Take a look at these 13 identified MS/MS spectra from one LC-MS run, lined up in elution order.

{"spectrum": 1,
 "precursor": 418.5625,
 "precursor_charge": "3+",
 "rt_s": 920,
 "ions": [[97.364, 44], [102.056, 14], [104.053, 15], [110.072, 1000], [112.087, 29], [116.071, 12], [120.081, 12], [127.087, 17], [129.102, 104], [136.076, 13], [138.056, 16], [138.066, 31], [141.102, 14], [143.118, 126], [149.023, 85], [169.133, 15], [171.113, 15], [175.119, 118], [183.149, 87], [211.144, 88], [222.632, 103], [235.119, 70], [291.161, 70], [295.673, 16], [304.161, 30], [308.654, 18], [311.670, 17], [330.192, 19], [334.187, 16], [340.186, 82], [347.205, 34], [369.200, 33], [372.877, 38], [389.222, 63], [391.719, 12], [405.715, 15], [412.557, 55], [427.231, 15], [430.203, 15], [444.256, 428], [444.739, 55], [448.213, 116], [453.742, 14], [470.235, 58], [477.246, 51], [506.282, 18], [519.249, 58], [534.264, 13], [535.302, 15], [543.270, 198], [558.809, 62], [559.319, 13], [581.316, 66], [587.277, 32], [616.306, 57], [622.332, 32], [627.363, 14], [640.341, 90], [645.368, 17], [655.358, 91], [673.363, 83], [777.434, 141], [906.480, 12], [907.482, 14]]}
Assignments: {"175.119": "y1", "347.205": "y3", "444.256": "y4", "222.632": "y4²⁺", "581.316": "y5", "291.161": "y5²⁺", "777.434": "y7", "389.222": "y7²⁺", "906.480": "y8", "453.742": "y8²⁺", "558.809": "y10²⁺", "372.877": "y10³⁺", "235.119": "b2", "477.246": "b4", "673.363": "b6", "405.715": "b7²⁺", "907.482": "b8", "427.231": "y4-NH3", "444.739": "y8-H2O²⁺", "330.192": "b3-H2O", "655.358": "b6-H2O", "645.368": "a6", "412.557": "parent-H2O³⁺", "183.149": "internal-PL-CO", "211.144": "internal-PL", "334.187": "internal-PVH", "340.186": "internal-PLE", "102.056": "immonium E", "110.072": "immonium H", "112.087": "immonium R-NH3"}
Top hit: HPLEPVHPATR (confidence 99%)
Share of listed intensity explained: 68%; Backbone bonds with an ion: 8 of 10; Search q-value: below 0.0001; Order not shown by the fragments: P5-V6, A9-T10
Likely co-fragmented peptide: GLTRPDPAGTDR (3+, m/z 419.22): b2 171.113, y4 448.213, y5 519.249, y6 616.306, b6 640.341

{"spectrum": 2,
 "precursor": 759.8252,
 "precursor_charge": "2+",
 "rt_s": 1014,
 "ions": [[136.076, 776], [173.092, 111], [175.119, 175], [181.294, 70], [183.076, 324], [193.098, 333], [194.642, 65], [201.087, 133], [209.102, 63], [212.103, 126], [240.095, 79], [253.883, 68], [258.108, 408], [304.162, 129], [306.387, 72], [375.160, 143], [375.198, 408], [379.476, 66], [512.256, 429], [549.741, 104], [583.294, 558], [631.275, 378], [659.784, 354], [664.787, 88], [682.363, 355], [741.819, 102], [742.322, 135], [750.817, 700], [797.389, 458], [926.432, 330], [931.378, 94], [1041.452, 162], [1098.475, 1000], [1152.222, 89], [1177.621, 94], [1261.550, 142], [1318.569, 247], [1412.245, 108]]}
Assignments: {"175.119": "y1", "304.162": "y2", "375.198": "y3", "512.256": "y4", "583.294": "y5", "682.363": "y6", "797.389": "y7", "926.432": "y8", "1041.452": "y9", "1098.475": "y10", "549.741": "y10²⁺", "1261.550": "y11", "631.275": "y11²⁺", "1318.569": "y12", "659.784": "y12²⁺", "201.087": "b2", "258.108": "b3", "183.076": "b2-H2O", "240.095": "b3-H2O", "173.092": "a2", "750.817": "parent-H2O²⁺", "209.102": "internal-AH", "136.076": "immonium Y"}
Top hit: EAGYGDEDVAHAER (confidence 99%)
Share of listed intensity explained: 83%; Backbone bonds with an ion: 12 of 13; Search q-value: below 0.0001; Order not shown by the fragments: E1-A2

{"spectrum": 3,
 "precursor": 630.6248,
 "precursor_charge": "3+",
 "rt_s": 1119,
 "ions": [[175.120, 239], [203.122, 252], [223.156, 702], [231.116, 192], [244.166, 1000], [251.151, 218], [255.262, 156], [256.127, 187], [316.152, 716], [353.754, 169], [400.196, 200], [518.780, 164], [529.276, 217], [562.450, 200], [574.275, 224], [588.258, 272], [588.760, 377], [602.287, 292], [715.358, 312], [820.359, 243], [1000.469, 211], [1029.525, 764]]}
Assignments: {"244.166": "y2", "715.358": "y7", "820.359": "y17²⁺", "251.151": "b2", "574.275": "b5", "316.152": "b6²⁺", "400.196": "b8²⁺", "588.258": "b12²⁺", "223.156": "a2", "588.760": "b12²⁺ isotope"}
Top hit: HIADHGPASSSDLGGDEPK (confidence 90%)
Share of listed intensity explained: 58%; Backbone bonds with an ion: 6 of 18; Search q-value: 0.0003; Order not shown by the fragments: H1-I2, A3-H5, P7-A8, S9-D12, L13-E17, P18-K19

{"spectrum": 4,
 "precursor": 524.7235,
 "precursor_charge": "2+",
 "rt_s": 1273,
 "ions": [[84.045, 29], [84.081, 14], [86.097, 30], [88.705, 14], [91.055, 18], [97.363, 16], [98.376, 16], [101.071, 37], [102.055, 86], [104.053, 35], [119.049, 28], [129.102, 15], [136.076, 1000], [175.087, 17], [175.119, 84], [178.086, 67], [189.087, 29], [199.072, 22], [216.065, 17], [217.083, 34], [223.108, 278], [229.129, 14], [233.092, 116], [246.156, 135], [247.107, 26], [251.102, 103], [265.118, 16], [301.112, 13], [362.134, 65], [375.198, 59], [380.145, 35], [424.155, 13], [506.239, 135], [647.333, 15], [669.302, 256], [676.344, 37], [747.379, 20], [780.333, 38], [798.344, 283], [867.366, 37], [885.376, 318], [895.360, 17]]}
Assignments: {"175.119": "y1", "246.156": "y2", "375.198": "y3", "506.239": "y4", "669.302": "y5", "798.344": "y6", "885.376": "y7", "251.102": "b2", "380.145": "b3", "229.129": "y2-NH3", "780.333": "y6-H2O", "867.366": "y7-H2O", "233.092": "b2-H2O", "362.134": "b3-H2O", "223.108": "a2", "189.087": "internal-SE-CO", "199.072": "internal-SE-H2O", "217.083": "internal-SE", "424.155": "internal-EYM", "84.045": "immonium E-H2O", "102.055": "immonium E", "104.053": "immonium M", "136.076": "immonium Y"}
Top hit: YSEYMEAR (confidence 99%)
Share of listed intensity explained: 88%; Backbone bonds with an ion: 7 of 7; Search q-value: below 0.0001; Order not shown by the fragments: none

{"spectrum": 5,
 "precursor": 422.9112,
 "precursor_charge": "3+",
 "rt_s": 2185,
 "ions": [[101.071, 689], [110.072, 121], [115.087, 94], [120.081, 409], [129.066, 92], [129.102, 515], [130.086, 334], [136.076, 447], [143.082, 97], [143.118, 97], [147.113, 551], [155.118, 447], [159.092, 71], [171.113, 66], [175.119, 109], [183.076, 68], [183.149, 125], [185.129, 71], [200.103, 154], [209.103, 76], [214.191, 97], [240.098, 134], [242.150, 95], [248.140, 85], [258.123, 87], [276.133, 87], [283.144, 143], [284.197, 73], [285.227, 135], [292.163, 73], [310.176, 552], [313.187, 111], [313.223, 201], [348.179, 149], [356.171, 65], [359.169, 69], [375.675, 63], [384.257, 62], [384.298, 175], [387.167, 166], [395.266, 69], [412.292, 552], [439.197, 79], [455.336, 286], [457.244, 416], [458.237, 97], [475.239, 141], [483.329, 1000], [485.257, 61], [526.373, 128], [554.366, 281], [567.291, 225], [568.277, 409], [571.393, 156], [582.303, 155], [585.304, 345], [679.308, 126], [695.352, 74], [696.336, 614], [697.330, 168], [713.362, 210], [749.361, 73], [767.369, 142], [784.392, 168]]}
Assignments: {"147.113": "y1", "310.176": "y2", "457.244": "y3", "585.304": "y4", "713.362": "y5", "784.392": "y6", "313.223": "b3", "412.292": "b4", "483.329": "b5", "554.366": "b6", "129.102": "y1-H2O", "130.086": "y1-NH3", "567.291": "y4-H2O", "568.277": "y4-NH3", "696.336": "y5-NH3", "767.369": "y6-NH3", "395.266": "b4-NH3", "214.191": "a2", "285.227": "a3", "384.298": "a4", "455.336": "a5", "526.373": "a6", "115.087": "internal-AA-CO", "143.082": "internal-AA", "143.118": "internal-AV-CO", "171.113": "internal-AV", "185.129": "internal-IA", "200.103": "internal-AQ", "242.150": "internal-AVA", "248.140": "internal-QF-CO", "276.133": "internal-QF", "284.197": "internal-IAV", "313.187": "internal-AVAA", "439.197": "internal-QFY", "101.071": "immonium Q", "120.081": "immonium F", "136.076": "immonium Y"}
Top hit: KIAVAAQQFYK (confidence 99%)
Share of listed intensity explained: 76%; Backbone bonds with an ion: 8 of 10; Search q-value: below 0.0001; Order not shown by the fragments: K1-A3

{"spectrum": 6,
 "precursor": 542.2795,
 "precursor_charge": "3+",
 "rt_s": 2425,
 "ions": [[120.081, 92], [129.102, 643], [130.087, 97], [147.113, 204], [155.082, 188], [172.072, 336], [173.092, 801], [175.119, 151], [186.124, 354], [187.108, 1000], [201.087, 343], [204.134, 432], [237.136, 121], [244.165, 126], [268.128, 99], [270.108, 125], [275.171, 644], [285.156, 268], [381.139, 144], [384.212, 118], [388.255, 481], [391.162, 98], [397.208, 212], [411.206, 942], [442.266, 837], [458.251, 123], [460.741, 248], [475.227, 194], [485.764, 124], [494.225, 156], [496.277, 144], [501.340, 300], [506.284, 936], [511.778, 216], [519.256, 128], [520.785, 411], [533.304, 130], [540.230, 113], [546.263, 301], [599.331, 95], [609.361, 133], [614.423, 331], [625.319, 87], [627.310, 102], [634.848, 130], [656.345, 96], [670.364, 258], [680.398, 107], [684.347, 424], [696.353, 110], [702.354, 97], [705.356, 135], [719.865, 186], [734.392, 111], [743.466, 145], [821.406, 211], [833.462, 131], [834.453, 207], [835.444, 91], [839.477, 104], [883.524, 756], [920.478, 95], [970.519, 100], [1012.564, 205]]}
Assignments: {"187.108": "y2", "705.356": "y7", "458.251": "b4", "684.347": "b6", "821.406": "b7", "411.206": "b7²⁺", "920.478": "b8", "460.741": "b8²⁺", "627.310": "b11²⁺", "719.865": "b13²⁺", "391.162": "internal-FGEG", "120.081": "immonium F"}
Top hit: RFPGPEHVFGEGKPA (confidence 90%)
Share of listed intensity explained: 22%; Backbone bonds with an ion: 6 of 14; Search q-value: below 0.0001; Order not shown by the fragments: R1-G4, P5-E6, F9-E11, G12-K13, P14-A15
Likely co-fragmented peptide: NGLAAGAVHVIDPHPR (3+, m/z 541.96): b2 172.072, y1 175.119, b3 285.156, y4 506.284, y6 734.392, y7 833.462, y8 970.519

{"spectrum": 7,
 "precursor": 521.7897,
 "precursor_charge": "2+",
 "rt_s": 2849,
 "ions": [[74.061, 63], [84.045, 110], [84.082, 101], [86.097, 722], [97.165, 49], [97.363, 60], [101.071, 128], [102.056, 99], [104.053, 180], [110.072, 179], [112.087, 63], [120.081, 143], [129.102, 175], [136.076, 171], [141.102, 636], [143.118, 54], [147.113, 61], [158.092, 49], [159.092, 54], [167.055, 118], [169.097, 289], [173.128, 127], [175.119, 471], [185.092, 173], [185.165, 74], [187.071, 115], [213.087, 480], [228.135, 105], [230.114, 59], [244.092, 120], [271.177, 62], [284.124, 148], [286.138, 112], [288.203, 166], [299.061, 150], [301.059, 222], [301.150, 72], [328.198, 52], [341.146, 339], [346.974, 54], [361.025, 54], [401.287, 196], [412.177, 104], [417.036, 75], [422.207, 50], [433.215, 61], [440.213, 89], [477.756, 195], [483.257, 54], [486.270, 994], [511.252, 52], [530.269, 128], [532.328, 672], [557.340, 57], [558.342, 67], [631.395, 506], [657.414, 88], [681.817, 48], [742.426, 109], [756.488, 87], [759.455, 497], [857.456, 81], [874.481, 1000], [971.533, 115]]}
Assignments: {"175.119": "y1", "288.203": "y2", "401.287": "y3", "532.328": "y4", "631.395": "y5", "759.455": "y6", "874.481": "y7", "971.533": "y8", "486.270": "y8²⁺", "169.097": "b2", "284.124": "b3", "511.252": "b5", "158.092": "y1-NH3", "271.177": "y2-NH3", "742.426": "y6-NH3", "857.456": "y7-NH3", "477.756": "y8-NH3²⁺", "141.102": "a2", "483.257": "a5", "185.092": "internal-PD-CO", "213.087": "internal-PD", "228.135": "internal-QV", "244.092": "internal-DQ", "341.146": "internal-PDQ", "440.213": "internal-PDQV", "84.045": "immonium Q-NH3", "86.097": "immonium L/I", "101.071": "immonium Q", "104.053": "immonium M", "112.087": "immonium R-NH3"}
Top hit: APDQVMLIR (confidence 99%)
Share of listed intensity explained: 73%; Backbone bonds with an ion: 8 of 8; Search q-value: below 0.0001; Order not shown by the fragments: none

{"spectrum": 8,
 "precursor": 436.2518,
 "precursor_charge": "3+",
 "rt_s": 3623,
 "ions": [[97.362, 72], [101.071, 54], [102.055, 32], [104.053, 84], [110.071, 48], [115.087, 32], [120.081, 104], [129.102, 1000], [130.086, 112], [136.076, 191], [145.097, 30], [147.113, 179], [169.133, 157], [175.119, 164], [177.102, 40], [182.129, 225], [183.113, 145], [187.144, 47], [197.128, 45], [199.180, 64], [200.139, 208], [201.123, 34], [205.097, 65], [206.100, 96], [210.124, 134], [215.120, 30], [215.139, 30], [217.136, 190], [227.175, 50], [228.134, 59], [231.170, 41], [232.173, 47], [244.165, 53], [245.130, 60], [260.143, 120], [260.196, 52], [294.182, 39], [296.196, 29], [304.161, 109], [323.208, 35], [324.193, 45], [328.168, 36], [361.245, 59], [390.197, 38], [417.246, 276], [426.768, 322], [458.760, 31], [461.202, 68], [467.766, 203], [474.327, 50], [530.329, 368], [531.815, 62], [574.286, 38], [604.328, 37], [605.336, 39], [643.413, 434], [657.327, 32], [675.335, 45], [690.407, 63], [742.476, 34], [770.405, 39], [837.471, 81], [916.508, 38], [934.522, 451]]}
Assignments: {"147.113": "y1", "260.196": "y2", "361.245": "y3", "474.327": "y4", "690.407": "y6", "837.471": "y7", "934.522": "y8", "467.766": "y8²⁺", "531.815": "y9²⁺", "245.130": "b2", "129.102": "y1-H2O", "130.086": "y1-NH3", "916.508": "y8-H2O", "458.760": "y8-H2O²⁺", "217.136": "a2", "461.202": "internal-PFSE", "574.286": "internal-PFSEI", "675.335": "internal-PFSEIT", "102.055": "immonium E", "104.053": "immonium M", "120.081": "immonium F"}
Top hit: IMKPFSEITIK (confidence 99%)
Share of listed intensity explained: 42%; Backbone bonds with an ion: 8 of 10; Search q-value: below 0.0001; Order not shown by the fragments: I1-M2, S6-E7

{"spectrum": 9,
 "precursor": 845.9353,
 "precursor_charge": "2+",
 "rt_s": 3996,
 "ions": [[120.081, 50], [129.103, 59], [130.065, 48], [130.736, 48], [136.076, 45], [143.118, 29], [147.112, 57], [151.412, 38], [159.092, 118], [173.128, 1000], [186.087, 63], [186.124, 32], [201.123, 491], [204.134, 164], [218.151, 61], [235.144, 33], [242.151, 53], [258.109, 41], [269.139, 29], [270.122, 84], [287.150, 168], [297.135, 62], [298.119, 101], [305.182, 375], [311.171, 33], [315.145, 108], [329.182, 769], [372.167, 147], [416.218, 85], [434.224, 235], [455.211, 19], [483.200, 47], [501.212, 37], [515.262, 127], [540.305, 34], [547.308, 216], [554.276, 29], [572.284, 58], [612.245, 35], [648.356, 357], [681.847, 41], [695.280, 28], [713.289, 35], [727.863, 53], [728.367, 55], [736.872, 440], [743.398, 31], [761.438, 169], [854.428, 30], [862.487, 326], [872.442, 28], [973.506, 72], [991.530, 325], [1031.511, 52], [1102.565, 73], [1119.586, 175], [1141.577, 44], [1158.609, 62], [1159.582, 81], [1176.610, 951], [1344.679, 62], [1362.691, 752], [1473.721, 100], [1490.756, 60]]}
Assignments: {"147.112": "y1", "204.134": "y2", "305.182": "y3", "434.224": "y4", "547.308": "y5", "648.356": "y6", "761.438": "y7", "862.487": "y8", "991.530": "y9", "1119.586": "y10", "1176.610": "y11", "1362.691": "y12", "681.847": "y12²⁺", "1490.756": "y13", "201.123": "b2", "329.182": "b3", "515.262": "b4", "572.284": "b5", "129.103": "y1-H2O", "186.124": "y2-H2O", "416.218": "y4-H2O", "1102.565": "y10-NH3", "1158.609": "y11-H2O", "1159.582": "y11-NH3", "1344.679": "y12-H2O", "1473.721": "y13-NH3", "736.872": "y13-H2O²⁺", "311.171": "b3-H2O", "554.276": "b5-H2O", "173.128": "a2", "186.087": "internal-GQ", "242.151": "internal-IQ", "258.109": "internal-QE", "287.150": "internal-QW-CO", "315.145": "internal-QW", "372.167": "internal-QWG", "501.212": "internal-WGQE", "159.092": "immonium W"}
Top hit: SIQWGQETLTLETGK (confidence 99%)
Share of listed intensity explained: 88%; Backbone bonds with an ion: 13 of 14; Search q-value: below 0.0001; Order not shown by the fragments: S1-I2

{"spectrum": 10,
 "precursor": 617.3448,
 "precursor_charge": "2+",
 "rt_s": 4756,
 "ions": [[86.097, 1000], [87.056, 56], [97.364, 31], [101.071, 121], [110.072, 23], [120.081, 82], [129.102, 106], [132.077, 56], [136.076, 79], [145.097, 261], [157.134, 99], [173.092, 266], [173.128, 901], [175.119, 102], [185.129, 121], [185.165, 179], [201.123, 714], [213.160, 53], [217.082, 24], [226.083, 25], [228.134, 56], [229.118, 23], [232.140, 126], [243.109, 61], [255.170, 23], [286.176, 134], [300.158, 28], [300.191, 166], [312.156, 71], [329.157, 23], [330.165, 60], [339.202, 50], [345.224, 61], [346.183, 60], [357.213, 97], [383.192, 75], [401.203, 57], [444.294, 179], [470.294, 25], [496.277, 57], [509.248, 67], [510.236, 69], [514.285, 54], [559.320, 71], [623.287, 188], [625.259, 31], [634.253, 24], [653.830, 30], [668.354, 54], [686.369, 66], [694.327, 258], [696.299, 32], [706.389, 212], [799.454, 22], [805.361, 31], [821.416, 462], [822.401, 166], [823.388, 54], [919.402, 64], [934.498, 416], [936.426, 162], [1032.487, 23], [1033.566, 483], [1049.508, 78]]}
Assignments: {"175.119": "y1", "345.224": "y3", "444.294": "y4", "559.320": "y5", "706.389": "y6", "821.416": "y7", "934.498": "y8", "1033.566": "y9", "201.123": "b2", "300.191": "b3", "173.128": "a2", "185.165": "internal-VI-CO", "213.160": "internal-VI", "229.118": "internal-ID", "86.097": "immonium L/I", "120.081": "immonium F"}
Top hit: TVVIDFDVGLR (confidence 98%)
Share of listed intensity explained: 58%; Backbone bonds with an ion: 8 of 10; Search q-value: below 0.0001; Order not shown by the fragments: T1-V2, G9-L10
Likely co-fragmented peptide: TAIALDTILNQANYNGR (3+, m/z 616.66): b2 173.092, y2 232.140, b3 286.176, y3 346.183, b4 357.213, b5 470.294, y4 509.248, y5 623.287, b7 686.369, y6 694.327, b8 799.454, y8 936.426, y9 1049.508

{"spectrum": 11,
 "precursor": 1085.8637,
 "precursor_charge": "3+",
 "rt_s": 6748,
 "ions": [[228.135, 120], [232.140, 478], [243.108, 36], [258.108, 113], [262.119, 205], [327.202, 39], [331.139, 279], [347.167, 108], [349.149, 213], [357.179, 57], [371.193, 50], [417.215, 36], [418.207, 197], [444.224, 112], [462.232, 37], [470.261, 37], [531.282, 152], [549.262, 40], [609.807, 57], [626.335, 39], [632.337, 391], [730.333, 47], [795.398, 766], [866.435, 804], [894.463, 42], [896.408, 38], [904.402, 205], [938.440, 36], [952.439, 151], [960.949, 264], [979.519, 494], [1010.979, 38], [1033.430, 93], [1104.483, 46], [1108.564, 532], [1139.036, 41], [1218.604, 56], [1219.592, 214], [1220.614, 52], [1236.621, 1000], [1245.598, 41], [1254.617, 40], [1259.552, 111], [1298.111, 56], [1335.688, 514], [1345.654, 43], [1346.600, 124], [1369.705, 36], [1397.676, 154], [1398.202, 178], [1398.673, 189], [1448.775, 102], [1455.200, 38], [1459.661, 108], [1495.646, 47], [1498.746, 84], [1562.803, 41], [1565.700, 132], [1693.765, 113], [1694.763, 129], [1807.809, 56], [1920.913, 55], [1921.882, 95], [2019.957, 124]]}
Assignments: {"232.140": "y2", "347.167": "y3", "418.207": "y4", "531.282": "y5", "632.337": "y6", "795.398": "y7", "866.435": "y8", "979.519": "y9", "1108.564": "y10", "1236.621": "y11", "1335.688": "y12", "1448.775": "y13", "1562.803": "y14", "1397.676": "y26²⁺", "262.119": "b2", "349.149": "b3", "462.232": "b4", "549.262": "b5", "1565.700": "b14", "1693.765": "b16", "1807.809": "b17", "904.402": "b17²⁺", "960.949": "b18²⁺", "2019.957": "b19", "1139.036": "b21²⁺", "1455.200": "b27²⁺", "1218.604": "y11-H2O", "1219.592": "y11-NH3", "609.807": "y11-H2O²⁺", "1245.598": "y23-NH3²⁺", "1345.654": "y25-NH3²⁺", "331.139": "b3-H2O", "444.224": "b4-H2O", "952.439": "b9-NH3", "228.135": "internal-NL", "243.108": "internal-GAN", "258.108": "internal-QE", "327.202": "internal-NLV", "357.179": "internal-VQE", "371.193": "internal-QEL", "470.261": "internal-LVQE", "1694.763": "b16 isotope"}
Top hit: FNSISISGYHMQEAGANLVQELAYTLADGR (confidence 99%)
Share of listed intensity explained: 85%; Backbone bonds with an ion: 18 of 29; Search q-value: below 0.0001; Order not shown by the fragments: F1-N2, I6-A14, G15-A16, G29-R30

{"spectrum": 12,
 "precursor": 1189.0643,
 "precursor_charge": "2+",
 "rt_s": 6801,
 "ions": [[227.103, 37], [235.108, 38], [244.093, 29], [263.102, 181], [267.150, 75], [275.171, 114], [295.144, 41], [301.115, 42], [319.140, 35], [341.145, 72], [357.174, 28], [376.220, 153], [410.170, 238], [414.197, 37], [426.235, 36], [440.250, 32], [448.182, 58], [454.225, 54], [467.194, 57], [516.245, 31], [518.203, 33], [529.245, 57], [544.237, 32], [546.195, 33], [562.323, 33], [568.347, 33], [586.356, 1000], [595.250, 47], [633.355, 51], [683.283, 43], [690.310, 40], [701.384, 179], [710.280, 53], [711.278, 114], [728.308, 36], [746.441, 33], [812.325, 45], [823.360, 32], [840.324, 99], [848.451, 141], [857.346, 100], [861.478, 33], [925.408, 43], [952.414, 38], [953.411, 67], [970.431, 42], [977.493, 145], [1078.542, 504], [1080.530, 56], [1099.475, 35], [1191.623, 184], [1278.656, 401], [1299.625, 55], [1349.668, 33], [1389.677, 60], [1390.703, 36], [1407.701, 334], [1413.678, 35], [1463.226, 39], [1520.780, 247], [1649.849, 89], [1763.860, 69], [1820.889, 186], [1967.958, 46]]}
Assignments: {"275.171": "y3", "376.220": "y4", "586.356": "y6", "701.384": "y7", "848.451": "y8", "977.493": "y9", "1078.542": "y10", "1191.623": "y11", "1278.656": "y12", "1407.701": "y13", "1520.780": "y14", "1763.860": "y16", "1820.889": "y17", "1967.958": "y18", "263.102": "b2", "410.170": "b3", "728.308": "b6", "857.346": "b7", "970.431": "b8", "1099.475": "b9", "568.347": "y6-H2O", "1389.677": "y13-H2O", "711.278": "b6-NH3", "840.324": "b7-NH3", "952.414": "b8-H2O", "953.411": "b8-NH3", "235.108": "a2", "244.093": "internal-NE", "267.150": "internal-FF-CO", "295.144": "internal-FF", "301.115": "internal-GNE", "319.140": "internal-FGN", "357.174": "internal-NEL", "414.197": "internal-GNEL", "440.250": "internal-PLTGA", "448.182": "internal-FGNE", "467.194": "internal-DFFG"}
Top hit: FDFFGNELESITEFDPLTGAK (confidence 99%)
Share of listed intensity explained: 82%; Backbone bonds with an ion: 16 of 20; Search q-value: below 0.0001; Order not shown by the fragments: F1-D2, P16-L17, G19-K21

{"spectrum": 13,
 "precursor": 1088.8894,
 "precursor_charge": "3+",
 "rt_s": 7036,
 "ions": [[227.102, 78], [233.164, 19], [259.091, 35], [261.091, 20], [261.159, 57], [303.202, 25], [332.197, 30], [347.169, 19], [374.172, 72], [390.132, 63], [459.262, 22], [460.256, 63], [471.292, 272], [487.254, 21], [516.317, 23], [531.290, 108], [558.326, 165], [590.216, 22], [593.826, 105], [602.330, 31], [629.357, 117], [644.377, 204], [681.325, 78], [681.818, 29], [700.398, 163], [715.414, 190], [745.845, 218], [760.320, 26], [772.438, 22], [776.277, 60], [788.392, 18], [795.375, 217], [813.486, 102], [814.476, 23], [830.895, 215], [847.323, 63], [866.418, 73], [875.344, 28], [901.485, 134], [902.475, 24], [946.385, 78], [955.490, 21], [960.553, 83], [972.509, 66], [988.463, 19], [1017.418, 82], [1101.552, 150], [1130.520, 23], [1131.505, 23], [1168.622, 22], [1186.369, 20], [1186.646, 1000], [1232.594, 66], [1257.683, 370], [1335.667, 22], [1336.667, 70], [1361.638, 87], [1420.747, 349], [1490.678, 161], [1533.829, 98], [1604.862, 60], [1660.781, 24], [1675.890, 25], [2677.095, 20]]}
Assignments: {"303.202": "y3", "471.292": "y5", "558.326": "y6", "629.357": "y7", "700.398": "y8", "813.486": "y9", "960.553": "y10", "1186.646": "y12", "593.826": "y12²⁺", "1257.683": "y13", "1420.747": "y14", "1533.829": "y15", "1604.862": "y16", "1675.890": "y17", "261.159": "b2", "332.197": "b3", "460.256": "b4", "531.290": "b5", "644.377": "b6", "715.414": "b7", "772.438": "b8", "901.485": "b9", "972.509": "b10", "1101.552": "b11", "1232.594": "b12", "1361.638": "b13", "1490.678": "b14", "1660.781": "b16", "1168.622": "y12-H2O", "955.490": "b10-NH3", "233.164": "a2", "227.102": "internal-PE", "259.091": "internal-EE", "261.091": "internal-EM", "347.169": "internal-FAQ", "374.172": "internal-PEF", "390.132": "internal-EME", "487.254": "internal-PEFI"}
Top hit: LFAQALAGEAEMEEVAALYAPEFIAASPAGVK (confidence 99%)
Share of listed intensity explained: 75%; Backbone bonds with an ion: 26 of 31; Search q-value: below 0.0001; Order not shown by the fragments: L1-F2, P21-E22, P28-A29, G30-K32

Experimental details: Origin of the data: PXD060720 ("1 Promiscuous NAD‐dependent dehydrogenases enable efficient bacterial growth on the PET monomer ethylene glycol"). Derived from Paracoccus denitrificans SD1. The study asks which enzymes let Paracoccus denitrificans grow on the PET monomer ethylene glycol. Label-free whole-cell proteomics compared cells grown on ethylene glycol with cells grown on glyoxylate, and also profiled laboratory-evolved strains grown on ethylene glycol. Sample details: material: cells. Proteins were subjected to digestion with trypsin. How were the spectra acquired? On Orbitrap Exploris 480, using HCD.